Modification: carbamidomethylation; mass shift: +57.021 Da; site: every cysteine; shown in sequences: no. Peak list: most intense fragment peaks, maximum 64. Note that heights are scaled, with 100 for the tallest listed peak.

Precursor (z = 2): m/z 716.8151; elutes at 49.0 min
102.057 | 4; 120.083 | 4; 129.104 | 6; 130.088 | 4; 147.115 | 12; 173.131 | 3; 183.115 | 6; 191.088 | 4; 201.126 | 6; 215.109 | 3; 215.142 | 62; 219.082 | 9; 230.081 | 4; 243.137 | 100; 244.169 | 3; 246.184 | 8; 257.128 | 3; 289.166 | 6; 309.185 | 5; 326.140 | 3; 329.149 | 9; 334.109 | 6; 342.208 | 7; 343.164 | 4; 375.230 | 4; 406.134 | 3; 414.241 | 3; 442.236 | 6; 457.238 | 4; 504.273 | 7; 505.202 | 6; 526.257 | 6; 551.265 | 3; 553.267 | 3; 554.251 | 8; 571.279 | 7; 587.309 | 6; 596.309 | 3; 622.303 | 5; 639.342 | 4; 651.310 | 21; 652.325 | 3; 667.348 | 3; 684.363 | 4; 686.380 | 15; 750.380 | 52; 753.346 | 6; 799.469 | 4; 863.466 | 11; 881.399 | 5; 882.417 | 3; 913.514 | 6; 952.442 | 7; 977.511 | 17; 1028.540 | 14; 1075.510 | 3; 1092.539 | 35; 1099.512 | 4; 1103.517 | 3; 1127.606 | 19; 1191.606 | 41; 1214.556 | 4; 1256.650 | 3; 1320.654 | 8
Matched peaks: 120.083 is Imm-F | 191.088 is a2 | 219.082 is b2 | 289.166 is y2 | 334.109 is b3 | 551.265 is y4 | 622.303 is y5 | 753.346 is y6 | 881.399 is y7 | 952.442 is y8 | 1099.512 is y9
Assignment: M(ox)ADFAQMAFDNR
Conf.: very likely, 90%
Modified residues: oxidation on M1
Formula: C60H89N17O20S2
Calculated mass: 1431.5911 Da
Mass error: +17.1 ppm
Bonds covered: 8 of 11
Protein match: M3 family oligoendopeptidase (RAK27_06750, A0AAW9JS55)
Taxon: Carnobacterium maltaromaticum
Measured neutral mass: 1431.616 Da
Stretches of unproven order: M1-A2, F9-D10, N11-R12
Probable co-eluting peptide: IEVDNIVM(ox)EEVK, 2+, precursor 717.37. Ions: 147.115 is y1 | 243.137 is b2 | 246.184 is y2 | 342.208 is b3 | 375.230 is y3 | 457.238 is b4 | 504.273 is y4 | 571.279 is b5 | 651.310 is y5 | 684.363 is b6 | 750.380 is y6 | 863.466 is y7 | 977.511 is y8 | 1092.539 is y9 | 1191.606 is y10 | 1320.654 is y11

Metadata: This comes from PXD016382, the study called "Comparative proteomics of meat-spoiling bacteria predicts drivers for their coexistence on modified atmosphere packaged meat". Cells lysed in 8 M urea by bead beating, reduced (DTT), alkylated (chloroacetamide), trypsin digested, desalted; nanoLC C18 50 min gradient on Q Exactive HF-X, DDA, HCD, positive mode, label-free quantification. Conditions of this sample: material: bacterial cells; medium: meat simulation medium; time: exponential growth phase. Cleavage enzyme: trypsin. These are HCD spectra acquired on Q Exactive HF-X.